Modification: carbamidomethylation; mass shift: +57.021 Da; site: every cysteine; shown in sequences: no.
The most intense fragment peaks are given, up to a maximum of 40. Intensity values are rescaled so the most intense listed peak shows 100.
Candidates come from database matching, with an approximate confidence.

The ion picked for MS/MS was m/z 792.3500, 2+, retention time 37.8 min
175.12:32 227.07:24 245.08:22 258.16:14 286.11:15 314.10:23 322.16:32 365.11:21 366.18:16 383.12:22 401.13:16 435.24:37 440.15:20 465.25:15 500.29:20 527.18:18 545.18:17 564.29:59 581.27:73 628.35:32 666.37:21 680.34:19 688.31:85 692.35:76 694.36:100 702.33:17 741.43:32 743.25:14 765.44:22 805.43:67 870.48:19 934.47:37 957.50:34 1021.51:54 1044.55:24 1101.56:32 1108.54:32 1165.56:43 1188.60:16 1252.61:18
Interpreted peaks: 175.12 y1; 227.07 b2-H2O; 245.08 b2; 258.16 y2-CH4SO; 314.10 b3-H2O; 322.16 y2; 401.13 b4-H2O; 435.24 y3; 500.29 y4-CH4SO; 545.18 b6-H2O; 564.29 y4; 628.35 y5-CH4SO; 692.35 y5; 741.43 y6-CH4SO; 805.43 y6; 870.48 y7-CH4SO; 934.47 y7; 957.50 y8-CH4SO; 1021.51 y8; 1101.56 y10-CH4SO; 1108.54 y9; 1165.56 y10; 1188.60 y11-CH4SO
Likeliest peptide: EDSSGSSELQEIM(ox)R
Est. probability: 99%
Chemical formula: C61H102N18O29S | Calculated monoisotopic mass: 1582.6781 Da | Intensity explained: 60% | Backbone bonds with an ion: 11 of 13 | Source protein: Epidermal growth factor receptor kinase substrate 8 (EPS8, Q12929) | Measured neutral mass: 1582.685 Da

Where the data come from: Species of origin: Homo sapiens. Method used for fragmentation: HCD.